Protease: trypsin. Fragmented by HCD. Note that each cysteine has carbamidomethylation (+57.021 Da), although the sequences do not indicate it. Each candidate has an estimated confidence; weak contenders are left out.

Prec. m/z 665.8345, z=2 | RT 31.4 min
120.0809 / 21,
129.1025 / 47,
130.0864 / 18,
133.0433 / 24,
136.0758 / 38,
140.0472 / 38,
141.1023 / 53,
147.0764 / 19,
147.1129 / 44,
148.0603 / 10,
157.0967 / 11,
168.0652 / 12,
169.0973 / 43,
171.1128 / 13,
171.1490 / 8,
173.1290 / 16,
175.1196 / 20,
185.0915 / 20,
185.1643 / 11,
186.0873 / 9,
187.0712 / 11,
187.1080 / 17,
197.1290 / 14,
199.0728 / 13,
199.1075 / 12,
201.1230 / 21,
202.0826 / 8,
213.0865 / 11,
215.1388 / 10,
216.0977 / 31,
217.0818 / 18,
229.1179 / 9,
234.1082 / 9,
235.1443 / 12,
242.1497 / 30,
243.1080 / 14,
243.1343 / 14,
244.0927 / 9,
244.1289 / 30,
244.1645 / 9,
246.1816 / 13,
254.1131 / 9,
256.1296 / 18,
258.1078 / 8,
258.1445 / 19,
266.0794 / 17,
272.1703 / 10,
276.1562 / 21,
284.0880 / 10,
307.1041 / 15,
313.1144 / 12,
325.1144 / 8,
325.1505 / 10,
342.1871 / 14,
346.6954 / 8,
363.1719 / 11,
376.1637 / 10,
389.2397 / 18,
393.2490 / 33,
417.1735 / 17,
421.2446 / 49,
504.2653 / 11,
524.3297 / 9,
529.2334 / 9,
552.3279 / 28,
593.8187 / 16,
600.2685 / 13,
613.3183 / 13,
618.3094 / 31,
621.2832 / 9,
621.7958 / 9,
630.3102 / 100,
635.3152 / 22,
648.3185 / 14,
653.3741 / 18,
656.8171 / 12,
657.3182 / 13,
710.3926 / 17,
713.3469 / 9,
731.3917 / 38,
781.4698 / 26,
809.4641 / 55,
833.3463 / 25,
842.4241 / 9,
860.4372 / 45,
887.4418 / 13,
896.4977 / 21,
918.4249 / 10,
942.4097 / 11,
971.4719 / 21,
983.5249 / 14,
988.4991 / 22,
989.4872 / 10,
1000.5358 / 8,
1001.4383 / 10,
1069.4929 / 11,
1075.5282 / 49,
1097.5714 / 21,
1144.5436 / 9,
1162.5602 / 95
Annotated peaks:
147.1129,y1+
276.1562,y2+
389.2397,y3+
504.2653,y4+
618.3094,y5+
731.3917,y6+
860.4372,y7+
988.4991,y8+
1075.5282,y9+
1162.5602,y10+
630.3102,y11++
169.0973,b2+
256.1296,b3+
600.2685,b6+
713.3469,b7+
942.4097,b9+
129.1025,y1-H2O+
130.0864,y1-NH3+
258.1445,y2-H2O+
842.4241,y7-H2O+
971.4719,y8-NH3+
1144.5436,y10-H2O+
621.7958,y11-NH3++
325.1505,b4-H2O+
141.1023,a2+
656.8171,parent-H2O++
657.3182,parent-NH3++
Sequence: APSSQEINDLEK [90%]
Mods: none
Calculated mass: 1329.6412 Da
Error: +9.9 ppm
Protein: Protein disulfide-isomerase (PDIA3, A0A2B4RL32)
Residues: 127-138
Peptide ends: one end was not made by the enzyme
Order not shown by the fragments: none